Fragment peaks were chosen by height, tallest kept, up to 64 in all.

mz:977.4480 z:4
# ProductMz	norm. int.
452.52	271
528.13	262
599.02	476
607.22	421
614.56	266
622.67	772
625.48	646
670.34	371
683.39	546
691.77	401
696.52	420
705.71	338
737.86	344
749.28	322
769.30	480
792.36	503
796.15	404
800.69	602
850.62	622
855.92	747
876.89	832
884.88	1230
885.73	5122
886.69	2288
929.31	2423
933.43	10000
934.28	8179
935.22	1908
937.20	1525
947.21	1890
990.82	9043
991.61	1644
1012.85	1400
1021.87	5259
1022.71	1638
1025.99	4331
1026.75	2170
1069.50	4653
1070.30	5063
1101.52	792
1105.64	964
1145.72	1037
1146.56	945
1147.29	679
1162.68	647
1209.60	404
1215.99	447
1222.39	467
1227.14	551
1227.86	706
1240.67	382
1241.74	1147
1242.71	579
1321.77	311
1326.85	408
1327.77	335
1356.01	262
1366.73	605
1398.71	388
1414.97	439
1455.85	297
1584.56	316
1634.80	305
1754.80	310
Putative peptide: DLDENEVERPEEENASANPPSGIEDETAEN[Deamidated]GVPKPK
Conf.: 50%
Runners-up: DLDENEVERPEEENASAN[Deamidated]PPSGIEDETAENGVPKPK 25%; something unlisted 25%
Too few site-determining ions to place the modification firmly.
Fragment assignments (first sequence): y6 at 625.48 | y17^2+ at 884.88 | b15^2+ at 885.73 | b16^2+ at 929.31 | y18^2+ at 933.43 | y19^2+ at 990.82 | b18-18^2+ or b18-17^2+ at 1012.85 | b18^2+ at 1021.87 | y20^2+ at 1025.99 | y21^2+ at 1069.50 | b19^2+ at 1070.30 | y32^3+ at 1145.72

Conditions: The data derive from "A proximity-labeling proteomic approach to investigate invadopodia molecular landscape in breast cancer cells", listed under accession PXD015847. Sampled organism(s): Homo sapiens. Digestion of the proteins employed trypsin. The instrument used was LTQ Orbitrap Velos. Fragments were measured at unit resolution, so match them within 0.5 m/z.